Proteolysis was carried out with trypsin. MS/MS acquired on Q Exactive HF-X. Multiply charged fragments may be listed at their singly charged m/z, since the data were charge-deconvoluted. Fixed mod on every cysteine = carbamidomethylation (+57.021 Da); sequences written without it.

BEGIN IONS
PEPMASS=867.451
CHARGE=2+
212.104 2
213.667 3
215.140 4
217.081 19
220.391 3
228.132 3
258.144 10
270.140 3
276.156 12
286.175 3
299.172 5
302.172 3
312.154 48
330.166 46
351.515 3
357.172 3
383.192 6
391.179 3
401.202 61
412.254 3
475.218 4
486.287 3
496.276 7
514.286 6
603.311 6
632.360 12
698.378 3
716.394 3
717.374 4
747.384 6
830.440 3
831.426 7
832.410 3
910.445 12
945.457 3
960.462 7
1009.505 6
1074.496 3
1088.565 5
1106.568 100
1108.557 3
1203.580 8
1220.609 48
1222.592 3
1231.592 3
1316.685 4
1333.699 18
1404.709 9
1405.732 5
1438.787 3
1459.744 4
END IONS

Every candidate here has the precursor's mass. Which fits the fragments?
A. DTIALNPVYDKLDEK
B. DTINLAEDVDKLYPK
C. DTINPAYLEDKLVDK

Answer: A (DTIALNPVYDKLDEK).

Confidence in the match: very strong, 99%
Labelled peaks: {"276.156": "y2", "391.179": "y3", "632.360": "y5", "747.384": "y6", "910.445": "y7", "1009.505": "y8", "1106.568": "y9", "1220.609": "y10", "1333.699": "y11", "217.081": "b2", "330.166": "b3", "401.202": "b4", "514.286": "b5", "258.144": "y2-H2O", "1088.565": "y9-H2O", "1203.580": "y10-NH3", "1316.685": "y11-NH3", "312.154": "b3-H2O", "383.192": "b4-H2O", "496.276": "b5-H2O", "302.172": "a3", "486.287": "a5", "212.104": "internal NP", "215.140": "internal TI", "228.132": "internal LN", "286.175": "internal TIA", "299.172": "internal ALN", "412.254": "internal IALN", "475.218": "internal PVYD", "603.311": "internal PVYDK", "716.394": "internal PVYDKL"}